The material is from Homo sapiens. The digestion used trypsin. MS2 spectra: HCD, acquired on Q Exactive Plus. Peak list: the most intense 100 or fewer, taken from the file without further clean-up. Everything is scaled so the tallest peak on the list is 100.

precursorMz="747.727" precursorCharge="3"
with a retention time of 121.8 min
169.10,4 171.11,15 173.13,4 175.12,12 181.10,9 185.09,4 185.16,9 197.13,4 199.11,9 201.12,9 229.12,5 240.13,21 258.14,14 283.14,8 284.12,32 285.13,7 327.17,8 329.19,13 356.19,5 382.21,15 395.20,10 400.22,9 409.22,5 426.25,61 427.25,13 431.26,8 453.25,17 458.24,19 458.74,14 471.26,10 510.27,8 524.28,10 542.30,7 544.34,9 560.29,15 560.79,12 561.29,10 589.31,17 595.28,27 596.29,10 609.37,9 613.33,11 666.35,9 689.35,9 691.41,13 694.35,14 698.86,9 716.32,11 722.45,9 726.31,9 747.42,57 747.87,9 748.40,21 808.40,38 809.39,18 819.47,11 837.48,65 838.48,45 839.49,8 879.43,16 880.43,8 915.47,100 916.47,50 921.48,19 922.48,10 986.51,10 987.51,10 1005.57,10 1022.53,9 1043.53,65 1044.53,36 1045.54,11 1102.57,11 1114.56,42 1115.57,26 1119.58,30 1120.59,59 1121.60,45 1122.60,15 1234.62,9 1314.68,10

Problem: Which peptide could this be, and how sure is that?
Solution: GTVAAAAAAATASIAGAPTQYPPGR, 99%

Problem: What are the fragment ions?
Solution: 915.47 y_8, 1043.53 y_10, 426.25 y_4, 916.47 y_8 isotope, 1114.56 y_11, 1044.53 y_10 isotope, 1115.57 y_11 isotope, 240.13 b_3-H2O, 921.48 y_20^2+, 458.24 y_8^2+, 589.31 y_5, 453.25 b_6-H2O, 382.21 b_5-H2O, 171.11 int(VA), 458.74 y_8^2+ isotope, 258.14 b_3, 427.25 y_4 isotope, 175.12 y_1, 1045.54 y_10 2nd isotope, 613.33 b_8, 524.28 b_7-H2O, 471.26 b_6, 987.51 y_9 isotope, 986.51 y_9, 1314.68 y_13, 181.10 int(PT-H2O), 199.11 int(PT), 666.35 b_9-H2O, 201.12 int(TV), 400.22 b_5, 327.17 int(PTQ), 542.30 b_7, 409.22 y_4-NH3, 173.13 int(TV-CO), 169.10 int(AP)

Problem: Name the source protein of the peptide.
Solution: Small nuclear ribonucleoprotein-associated proteins B and B' (SNRPB, P14678), residues 148 to 172.

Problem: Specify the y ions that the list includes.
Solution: y1, y4, y5, y8, y9, y10, y11, y13 and y20.

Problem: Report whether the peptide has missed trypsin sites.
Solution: No.

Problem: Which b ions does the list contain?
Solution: b3, b5, b6, b7 and b8.